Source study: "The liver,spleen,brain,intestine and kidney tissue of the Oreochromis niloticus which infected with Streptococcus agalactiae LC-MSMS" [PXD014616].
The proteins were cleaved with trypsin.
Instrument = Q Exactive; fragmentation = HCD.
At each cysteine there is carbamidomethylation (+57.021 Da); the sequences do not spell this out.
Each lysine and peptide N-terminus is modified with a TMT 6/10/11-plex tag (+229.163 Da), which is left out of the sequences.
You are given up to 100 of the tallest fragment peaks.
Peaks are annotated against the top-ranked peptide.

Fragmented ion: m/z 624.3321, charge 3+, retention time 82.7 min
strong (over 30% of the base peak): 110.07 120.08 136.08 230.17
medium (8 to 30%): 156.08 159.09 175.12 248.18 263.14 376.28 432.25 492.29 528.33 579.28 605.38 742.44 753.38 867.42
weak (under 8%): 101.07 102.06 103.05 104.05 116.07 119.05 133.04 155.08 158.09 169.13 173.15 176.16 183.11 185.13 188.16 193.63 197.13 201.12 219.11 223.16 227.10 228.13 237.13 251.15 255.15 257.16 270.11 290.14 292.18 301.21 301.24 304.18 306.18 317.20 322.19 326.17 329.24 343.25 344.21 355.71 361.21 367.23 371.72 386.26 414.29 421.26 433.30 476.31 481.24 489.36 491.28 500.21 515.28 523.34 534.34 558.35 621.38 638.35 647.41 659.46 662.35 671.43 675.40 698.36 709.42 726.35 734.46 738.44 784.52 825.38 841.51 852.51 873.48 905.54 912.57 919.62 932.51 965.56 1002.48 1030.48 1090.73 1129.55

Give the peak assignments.
imm F at 120.08 | imm H at 110.07 | imm Y at 136.08 | cleaved tag at 230.17 | b5 at 867.42 | y6 at 742.44 | b4 at 753.38 | y1 at 175.12 | y5 at 605.38 | internal YV at 263.14 | y4 at 492.29 | b2 at 491.28 | internal HL-28 at 223.16 | b6 at 1030.48 | internal HL at 251.15 | b1 at 344.21 | y6^2 at 371.72 | internal VH at 237.13 | a6 at 1002.48 | y2-17 at 257.16 | y1-17 at 158.09 | y3 at 421.26 | b3 at 638.35 | y7 at 841.51 | b7 at 1129.55 | internal LA at 185.13 | internal HLA at 322.19 | internal AF at 219.11

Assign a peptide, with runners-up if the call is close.
NFFDNYVHLAFVR
Probability: 99%